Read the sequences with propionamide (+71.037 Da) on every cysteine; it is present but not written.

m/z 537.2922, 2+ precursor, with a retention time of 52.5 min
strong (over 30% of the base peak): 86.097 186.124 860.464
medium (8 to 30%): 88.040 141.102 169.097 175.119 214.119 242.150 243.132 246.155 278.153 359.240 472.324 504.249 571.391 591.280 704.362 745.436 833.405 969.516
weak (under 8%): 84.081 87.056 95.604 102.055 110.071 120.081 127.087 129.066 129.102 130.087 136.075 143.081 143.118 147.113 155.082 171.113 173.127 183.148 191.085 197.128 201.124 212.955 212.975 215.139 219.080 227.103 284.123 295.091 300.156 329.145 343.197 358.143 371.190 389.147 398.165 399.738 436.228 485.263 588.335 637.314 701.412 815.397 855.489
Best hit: NVDCVLLAR (high, 99%)
Modifications: only the fixed ones
Molecular formula: C45H80N14O14S
Backbone bonds with an ion: 7 of 8
Species: Bos taurus
Residues the ladder does not order: N1-V2
Marked peaks: 86.097 -> immonium L/I, 87.056 -> a1, 88.040 -> immonium D, 175.119 -> y1, 186.124 -> a2, 214.119 -> b2, 246.155 -> y2, 329.145 -> b3, 359.240 -> y3, 389.147 -> internal VDC, 472.324 -> y4, 571.391 -> y5, 745.436 -> y6, 860.464 -> y7
Likely co-fragmented peptide: AGLELSPEMK (2+, m/z 537.78): 129.066 -> b2, 147.113 -> y1, 242.150 -> b3, 278.153 -> y2, 371.190 -> b4, 504.249 -> y4, 591.280 -> y5, 704.362 -> y6, 833.405 -> y7

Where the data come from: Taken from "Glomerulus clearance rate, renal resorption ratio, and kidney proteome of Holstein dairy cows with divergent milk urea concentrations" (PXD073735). The sample under study is from Bos taurus. Recorded for this sample: strain: German Holstein; material: kidney cortex and medulla; medium: total mixed ration, 15% crude protein. Digestion of the proteins employed trypsin. Note that the instrument was Q Exactive HF.